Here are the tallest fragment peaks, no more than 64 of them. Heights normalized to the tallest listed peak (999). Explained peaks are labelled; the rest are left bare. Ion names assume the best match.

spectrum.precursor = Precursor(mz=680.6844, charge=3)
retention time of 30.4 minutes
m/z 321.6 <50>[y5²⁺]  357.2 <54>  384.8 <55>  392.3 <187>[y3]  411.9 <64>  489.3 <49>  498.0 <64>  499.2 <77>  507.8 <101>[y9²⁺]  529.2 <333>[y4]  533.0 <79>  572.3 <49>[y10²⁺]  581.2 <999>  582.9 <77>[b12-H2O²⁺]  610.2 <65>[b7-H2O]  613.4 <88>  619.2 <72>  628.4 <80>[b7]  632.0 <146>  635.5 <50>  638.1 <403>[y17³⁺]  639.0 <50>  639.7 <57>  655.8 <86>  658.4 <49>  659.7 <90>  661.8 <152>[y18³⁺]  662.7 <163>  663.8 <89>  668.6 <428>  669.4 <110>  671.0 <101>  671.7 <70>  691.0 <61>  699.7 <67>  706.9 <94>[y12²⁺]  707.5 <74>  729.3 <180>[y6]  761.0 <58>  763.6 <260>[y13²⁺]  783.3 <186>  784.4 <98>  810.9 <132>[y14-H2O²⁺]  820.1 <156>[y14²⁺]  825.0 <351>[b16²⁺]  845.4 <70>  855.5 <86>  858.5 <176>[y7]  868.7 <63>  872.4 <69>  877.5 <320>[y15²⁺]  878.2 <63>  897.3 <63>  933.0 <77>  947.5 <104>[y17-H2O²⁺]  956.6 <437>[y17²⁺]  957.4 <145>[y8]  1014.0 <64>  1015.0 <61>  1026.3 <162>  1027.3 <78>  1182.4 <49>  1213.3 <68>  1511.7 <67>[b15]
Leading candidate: GAGTDIIRIEGVESLHGC(+57.02)R, almost certain, 99%
Formula: C84H142N28O29S
Monoisotopic mass: 2039.0218 Da
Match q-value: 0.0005
Source protein: UDP-N-acetylglucosamine 1-carboxyvinyltransferase (murA, A0A2T5IF24)
Organism: Trichococcus patagoniensis
Precursor neutral mass: 2039.031 Da

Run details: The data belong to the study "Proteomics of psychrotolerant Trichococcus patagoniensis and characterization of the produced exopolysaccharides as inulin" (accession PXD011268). The sample analysed here came from Trichococcus patagoniensis. Sample conditions: strain: DSM 18806T; material: cells; treatment: growth at 0 °C; extract: French press lysate, in-gel tryptic digest; fraction: gel slice c. Protein cleavage by trypsin. Measured on LTQ Orbitrap (CID). Fragment m/z values are accurate only to about 0.5.